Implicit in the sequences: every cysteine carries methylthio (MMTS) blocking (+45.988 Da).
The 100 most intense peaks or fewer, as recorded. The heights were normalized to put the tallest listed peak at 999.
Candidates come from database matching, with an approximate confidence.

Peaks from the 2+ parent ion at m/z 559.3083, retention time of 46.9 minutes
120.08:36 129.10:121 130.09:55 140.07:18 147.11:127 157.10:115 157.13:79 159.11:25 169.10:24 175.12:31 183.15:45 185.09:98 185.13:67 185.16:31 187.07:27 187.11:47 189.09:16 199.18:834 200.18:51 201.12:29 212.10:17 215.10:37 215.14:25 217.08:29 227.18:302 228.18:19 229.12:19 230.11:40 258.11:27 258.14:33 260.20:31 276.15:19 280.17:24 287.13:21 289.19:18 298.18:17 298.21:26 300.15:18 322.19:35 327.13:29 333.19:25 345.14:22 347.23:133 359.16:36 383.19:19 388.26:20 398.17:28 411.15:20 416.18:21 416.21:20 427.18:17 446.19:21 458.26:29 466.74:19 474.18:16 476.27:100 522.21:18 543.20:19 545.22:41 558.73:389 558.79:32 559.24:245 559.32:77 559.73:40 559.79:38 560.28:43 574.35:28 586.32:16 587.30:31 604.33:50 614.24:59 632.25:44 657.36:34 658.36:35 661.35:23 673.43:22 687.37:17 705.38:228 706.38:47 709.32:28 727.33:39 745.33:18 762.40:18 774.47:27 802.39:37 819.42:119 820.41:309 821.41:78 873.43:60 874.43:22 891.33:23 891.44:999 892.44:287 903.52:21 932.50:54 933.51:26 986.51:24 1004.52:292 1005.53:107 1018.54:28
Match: ILADTQESLK
Est. probability: 0.99
Next best: none found
Theoretical neutral mass: 1116.6027 Da; Precursor mass error: -0.5 ppm; Source protein: NB-ARC domain-containing protein (Mp_3g09220, A0AAF6AYZ0); Position in protein: 143-152; Species: Marchantia polymorpha; Observed mass: 1116.602 Da
Peak assignments: 891.44 -> y8+, 199.18 -> a2+, 820.41 -> y7+, 227.18 -> b2+, 1004.52 -> y9+, 892.44 -> y8+ isotope, 705.38 -> y6+, 347.23 -> y3+, 147.11 -> y1+, 129.10 -> y1-H2O+, 1005.53 -> y9+ isotope, 476.27 -> y4+, 157.13 -> int(LA-CO), 821.41 -> y7+ isotope, 185.13 -> int(LA), 873.43 -> y8-H2O+, 130.09 -> y1-NH3+, 200.18 -> a2+ isotope, 604.33 -> y5+, 706.38 -> y6+ isotope, 230.11 -> int(TQ), 802.39 -> y7-H2O+, 359.16 -> int(TQE), 260.20 -> y2+, 587.30 -> y5-NH3+, 327.13 -> int(DTQ-H2O), 217.08 -> int(DT), 201.12 -> int(SL), 458.26 -> y4-H2O+, 258.11 -> int(QE), 187.07 -> int(AD), 298.21 -> b3+, 986.51 -> y9-H2O+, 874.43 -> y8-H2O+ isotope, 345.14 -> int(DTQ), 446.19 -> int(TQES), 416.18 -> int(ADTQ), 228.18 -> b2+ isotope, 300.15 -> int(LAD), 687.37 -> y6-H2O+, 212.10 -> int(TQ-H2O), 586.32 -> y5-H2O+, 474.18 -> int(DTQE), 189.09 -> int(DT-CO)

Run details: Species of origin: Marchantia polymorpha. The digesting enzyme was trypsin. Data were collected with HCD fragmentation on Orbitrap Exploris 480.